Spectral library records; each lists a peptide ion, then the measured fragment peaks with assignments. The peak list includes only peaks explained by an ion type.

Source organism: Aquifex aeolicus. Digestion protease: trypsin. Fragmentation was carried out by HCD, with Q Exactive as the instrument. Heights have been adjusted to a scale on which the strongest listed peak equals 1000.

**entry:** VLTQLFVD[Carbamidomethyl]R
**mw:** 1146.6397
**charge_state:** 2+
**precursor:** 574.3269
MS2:
175.119 (147) y1,
185.165 (773) a2,
213.160 (391) b2,
296.197 (95) b3-H2O,
325.188 (58) internal LTQ-H2O,
343.199 (106) internal LTQ,
347.170 (140) y2,
408.725 (105) y6-H2O++,
429.209 (148) y3-NH3,
446.237 (254) y3,
593.305 (800) y4,
706.392 (782) y5,
834.442 (334) y6,
918.471 (123) y7-NH3,
935.496 (1000) y7
Match probability: 90%